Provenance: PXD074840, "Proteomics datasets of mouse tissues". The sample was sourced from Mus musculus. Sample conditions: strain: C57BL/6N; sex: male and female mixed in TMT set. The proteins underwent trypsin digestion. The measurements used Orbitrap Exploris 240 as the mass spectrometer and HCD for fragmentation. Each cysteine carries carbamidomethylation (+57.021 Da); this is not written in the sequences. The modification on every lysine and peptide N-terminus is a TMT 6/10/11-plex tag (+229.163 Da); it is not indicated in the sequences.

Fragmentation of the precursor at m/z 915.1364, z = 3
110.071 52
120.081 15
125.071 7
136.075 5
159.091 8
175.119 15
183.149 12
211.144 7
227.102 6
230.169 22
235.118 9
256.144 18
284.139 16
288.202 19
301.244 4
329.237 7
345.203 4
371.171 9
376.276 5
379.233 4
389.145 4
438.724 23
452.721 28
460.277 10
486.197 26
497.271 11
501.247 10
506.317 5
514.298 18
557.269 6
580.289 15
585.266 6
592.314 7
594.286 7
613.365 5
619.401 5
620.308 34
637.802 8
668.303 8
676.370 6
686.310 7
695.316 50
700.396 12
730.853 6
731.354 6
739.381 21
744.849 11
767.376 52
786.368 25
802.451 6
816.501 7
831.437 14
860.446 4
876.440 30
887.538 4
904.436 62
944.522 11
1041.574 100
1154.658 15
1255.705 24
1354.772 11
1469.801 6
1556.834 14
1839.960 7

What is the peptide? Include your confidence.
VMCFHPWSDVTLPLMSVPEIR 99%

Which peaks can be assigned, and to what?
y9 1041.574; b5 904.436; b4 767.376; Imm-H 110.071; b9²⁺ 695.316; b3 620.308; a5 876.440; b5²⁺ 452.721; internal PWSD 486.197; b11-H2O²⁺ 786.368; y11 1255.705; tag ion 230.169; a4 739.381; y2 288.202; internal PW-CO 256.144; y4 514.298; internal PW 284.139; Imm-F 120.081; y10 1154.658; y1 175.119; y7 831.437; y14 1556.834; y6 700.396; internal LP-CO 183.149; y12 1354.772; y4-NH3 497.271; y8 944.522; b10²⁺ 744.849; b6²⁺ 501.247; b2 460.277; internal HP 235.118; internal PWS 371.171; Imm-W 159.091; b8²⁺ 637.802; b7²⁺ 594.286; internal LP 211.144; b1 329.237; b9-H2O²⁺ 686.310; y16 1839.960; a3 592.314; y13 1469.801; internal PE 227.102; internal PWSDV 585.266; y5 613.365; internal WSD 389.145; a1 301.244